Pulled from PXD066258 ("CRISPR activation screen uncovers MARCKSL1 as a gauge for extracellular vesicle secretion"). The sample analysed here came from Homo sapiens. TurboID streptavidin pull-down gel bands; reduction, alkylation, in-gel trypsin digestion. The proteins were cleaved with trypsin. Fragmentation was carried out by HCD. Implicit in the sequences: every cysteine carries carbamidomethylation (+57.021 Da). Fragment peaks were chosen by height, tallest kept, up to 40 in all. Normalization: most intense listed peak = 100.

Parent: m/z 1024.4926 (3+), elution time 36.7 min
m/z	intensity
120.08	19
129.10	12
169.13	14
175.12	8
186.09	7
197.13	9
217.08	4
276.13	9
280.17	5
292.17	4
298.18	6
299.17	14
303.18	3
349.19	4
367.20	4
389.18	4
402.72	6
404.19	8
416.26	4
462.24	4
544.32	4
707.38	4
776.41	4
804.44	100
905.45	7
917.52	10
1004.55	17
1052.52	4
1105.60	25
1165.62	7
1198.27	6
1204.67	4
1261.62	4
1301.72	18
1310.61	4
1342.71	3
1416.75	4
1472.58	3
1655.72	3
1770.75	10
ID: NALYKWEFEESEEDPVTSIPYQLQR - near certain
Precursor error: -0.0 ppm
Intensity explained: 85%
Backbone bonds with an ion: 19 of 24
Species: Homo sapiens
Measured neutral mass: 3070.456 Da
Explained peaks: imm. F (120.08); internal-PV-CO (169.13); y1 (175.12); b2 (186.09); internal-PV (197.13); internal-ES (217.08); internal-PVT-H2O (280.17); internal-YK (292.17); internal-PVT (298.18); b3 (299.17); y2 (303.18); internal-PYQ (389.18); y6^2+ (402.72); y3 (416.26); b4 (462.24); y4 (544.32); y5 (707.38); b6 (776.41); y6 (804.44); b7 (905.45); y7 (917.52); y8 (1004.55); b8 (1052.52); y9 (1105.60); y10 (1204.67); y11 (1301.72); b10 (1310.61); y12 (1416.75); b13 (1655.72); b14 (1770.75)